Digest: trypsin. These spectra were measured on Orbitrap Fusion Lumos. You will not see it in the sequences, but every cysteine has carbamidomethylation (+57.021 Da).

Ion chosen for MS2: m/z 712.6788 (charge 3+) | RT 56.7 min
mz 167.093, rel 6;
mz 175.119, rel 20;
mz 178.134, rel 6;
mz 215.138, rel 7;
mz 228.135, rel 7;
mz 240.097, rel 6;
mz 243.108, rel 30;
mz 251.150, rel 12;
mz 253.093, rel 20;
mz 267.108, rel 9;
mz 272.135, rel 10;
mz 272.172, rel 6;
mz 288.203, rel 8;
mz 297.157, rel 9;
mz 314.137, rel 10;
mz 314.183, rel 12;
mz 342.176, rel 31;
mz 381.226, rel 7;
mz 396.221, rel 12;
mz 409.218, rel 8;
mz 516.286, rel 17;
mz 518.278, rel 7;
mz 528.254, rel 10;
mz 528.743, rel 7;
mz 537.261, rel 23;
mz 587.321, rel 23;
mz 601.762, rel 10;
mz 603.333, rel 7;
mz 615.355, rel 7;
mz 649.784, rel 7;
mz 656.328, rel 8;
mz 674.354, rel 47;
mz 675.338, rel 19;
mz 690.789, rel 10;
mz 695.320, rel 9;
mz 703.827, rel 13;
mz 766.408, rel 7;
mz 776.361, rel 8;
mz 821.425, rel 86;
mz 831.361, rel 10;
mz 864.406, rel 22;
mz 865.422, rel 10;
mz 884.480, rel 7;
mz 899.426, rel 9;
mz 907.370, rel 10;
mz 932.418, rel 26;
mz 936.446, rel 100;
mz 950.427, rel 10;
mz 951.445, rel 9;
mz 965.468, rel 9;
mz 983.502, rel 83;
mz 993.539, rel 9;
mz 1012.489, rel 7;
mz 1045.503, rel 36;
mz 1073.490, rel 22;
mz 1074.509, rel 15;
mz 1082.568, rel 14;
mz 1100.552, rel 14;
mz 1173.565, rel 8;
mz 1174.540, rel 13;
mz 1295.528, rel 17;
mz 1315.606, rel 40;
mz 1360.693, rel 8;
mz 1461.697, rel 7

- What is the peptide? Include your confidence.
  LTGHHETSSIHDFSAGVANR
Probability: 0.99

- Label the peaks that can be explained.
  175.119 y(1)+
215.138 b(2)+
228.135 int. AGV
251.150 int. IH
253.093 int. HD
267.108 int. HE
272.135 y(2)-NH3+
342.176 int. GVAN
409.218 b(4)+
516.286 y(5)+
528.254 y(10)-H2O++
528.743 y(10)-NH3++
537.261 y(10)++
587.321 y(6)+
674.354 y(7)+
776.361 b(7)+
821.425 y(8)+
864.406 y(16)++
932.418 b(9)-H2O+
936.446 y(9)+
950.427 b(9)+
1045.503 b(10)-H2O+
1315.606 b(12)+
1461.697 y(14)+

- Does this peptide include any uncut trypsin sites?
  None were missed.

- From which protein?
  Glutamine synthetase (g.23103, A0A1B6EY34, Cuerna arida), residues 321 to 340; it is shared, with other genes numbering 3.

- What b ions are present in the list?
  b2, b4, b7, b9 and b12.